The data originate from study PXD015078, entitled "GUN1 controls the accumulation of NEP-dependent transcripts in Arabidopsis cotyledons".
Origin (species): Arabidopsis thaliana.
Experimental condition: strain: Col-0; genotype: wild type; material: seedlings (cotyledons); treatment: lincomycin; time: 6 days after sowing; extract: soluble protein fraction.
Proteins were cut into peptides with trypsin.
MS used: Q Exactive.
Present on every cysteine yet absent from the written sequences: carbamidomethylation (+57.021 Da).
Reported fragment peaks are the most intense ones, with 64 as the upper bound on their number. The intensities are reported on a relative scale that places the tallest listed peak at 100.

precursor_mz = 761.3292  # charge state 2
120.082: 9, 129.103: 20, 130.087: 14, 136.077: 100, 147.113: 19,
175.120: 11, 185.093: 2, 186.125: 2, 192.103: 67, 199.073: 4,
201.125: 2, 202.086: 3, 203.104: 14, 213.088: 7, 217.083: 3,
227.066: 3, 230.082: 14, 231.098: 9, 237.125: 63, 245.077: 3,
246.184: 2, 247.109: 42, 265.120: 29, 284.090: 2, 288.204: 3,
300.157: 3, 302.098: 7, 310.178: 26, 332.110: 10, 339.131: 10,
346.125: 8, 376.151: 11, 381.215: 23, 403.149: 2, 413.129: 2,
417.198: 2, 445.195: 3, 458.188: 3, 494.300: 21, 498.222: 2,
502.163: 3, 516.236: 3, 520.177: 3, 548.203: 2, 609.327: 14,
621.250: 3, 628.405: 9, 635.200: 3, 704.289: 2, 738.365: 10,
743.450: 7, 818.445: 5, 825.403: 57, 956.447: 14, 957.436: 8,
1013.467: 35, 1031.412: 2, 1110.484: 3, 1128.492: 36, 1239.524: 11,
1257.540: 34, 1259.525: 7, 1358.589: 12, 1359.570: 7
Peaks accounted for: 147.113 y1 +K | 310.178 y2 +Y | 381.215 y3 +A | 494.300 y4 +L | 609.327 y5 +D | 738.365 y6 +E | 825.403 y7 +S | 956.447 y8 +M | 1013.467 y9 +G | 1128.492 y10 +N[Deamidated] | 1257.540 y11 +E | 1358.589 y12 +T | 265.120 b2 +YT | 129.103 y1-H2O | 130.087 y1-NH3 | 1110.484 y10-H2O | 1239.524 y11-H2O | 247.109 b2-H2O | 376.151 b3-H2O | 548.203 b5-H2O | 237.125 a2 | 199.073 SE-H2O internal | 203.104 TE-CO internal | 213.088 TE-H2O internal | 217.083 SE internal | 227.066 EN[Deamidated]-H2O internal | 231.098 TE internal | 245.077 EN[Deamidated] internal | 284.090 EN[Deamidated]G-H2O internal | 300.157 DLA internal | 302.098 EN[Deamidated]G internal | 332.110 SED internal | 346.125 TEN[Deamidated] internal | 403.149 TEN[Deamidated]G internal | 445.195 SEDL internal | 136.077 imm Y
Assignment: YTEN[Deamidated]GMSEDLAYK
Confidence: 0.99
Modifications: deamidation on N4 | Molecular formula: C65H96N14O26S | Precursor error: +6.4 ppm | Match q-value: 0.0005